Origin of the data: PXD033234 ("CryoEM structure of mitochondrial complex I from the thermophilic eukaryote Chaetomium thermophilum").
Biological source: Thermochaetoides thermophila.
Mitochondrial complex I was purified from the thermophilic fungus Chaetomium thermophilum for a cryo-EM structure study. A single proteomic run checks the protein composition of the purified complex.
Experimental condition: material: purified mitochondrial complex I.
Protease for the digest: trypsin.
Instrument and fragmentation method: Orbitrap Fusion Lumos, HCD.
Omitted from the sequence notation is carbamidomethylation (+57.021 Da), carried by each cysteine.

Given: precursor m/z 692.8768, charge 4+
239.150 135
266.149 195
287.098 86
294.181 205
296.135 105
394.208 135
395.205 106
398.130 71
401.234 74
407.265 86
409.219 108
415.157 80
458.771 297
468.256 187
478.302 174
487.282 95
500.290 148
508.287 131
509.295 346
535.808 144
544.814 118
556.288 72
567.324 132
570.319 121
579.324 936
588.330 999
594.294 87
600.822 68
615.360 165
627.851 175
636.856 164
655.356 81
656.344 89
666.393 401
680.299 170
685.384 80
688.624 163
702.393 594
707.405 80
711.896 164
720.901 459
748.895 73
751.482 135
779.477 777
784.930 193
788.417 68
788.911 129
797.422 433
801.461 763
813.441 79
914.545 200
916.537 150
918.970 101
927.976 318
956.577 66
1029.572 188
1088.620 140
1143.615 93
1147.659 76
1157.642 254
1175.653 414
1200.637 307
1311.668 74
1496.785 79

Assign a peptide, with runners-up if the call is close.
VRPDVVIHTASPPAQGNDIVSHALFK (0.99)

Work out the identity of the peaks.
y2 +FK	294.181
y3 +L	407.265
y4 +A	478.302
y5 +H	615.360
y6 +S	702.393
y7 +V	801.461
y7++	401.234
y8 +I	914.545
y9 +D	1029.572
y10 +N	1143.615
y11 +G	1200.637
y11++	600.822
y14 +PAQ	1496.785
y14++	748.895
y15++ +P	797.422
b4	468.256
b5 +V	567.324
b6 +V	666.393
b7 +I	779.477
b8 +H	916.537
b8++	458.771
b9++ +T	509.295
b10 +A	1088.620
b10++	544.814
b11 +S	1175.653
b11++	588.330
b12++ +P	636.856
b13++ +P	685.384
b14++ +A	720.901
b15++ +Q	784.930
b16++ +G	813.441
b18++ +ND	927.976
y12-NH3++	656.344
y15-H2O++	788.417
y15-NH3++	788.911
b2-NH3	239.150
b9-H2O++	500.290
b10-H2O++	535.808
b11-H2O	1157.642
b11-H2O++	579.324
b12-H2O++	627.851
b14-H2O++	711.896
b18-H2O++	918.970
a7	751.482
a11	1147.659
p-NH3++++	688.624
int PPA	266.149
int GND	287.098
int SHA	296.135
int PPAQ	394.208
int VSHA	395.205
int SHAL	409.219
int QGND	415.157

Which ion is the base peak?
The ion b11++ gives the peak at m/z 588.330; it corresponds to the first 11 residues (VRPDVVIHTAS), charge 2+.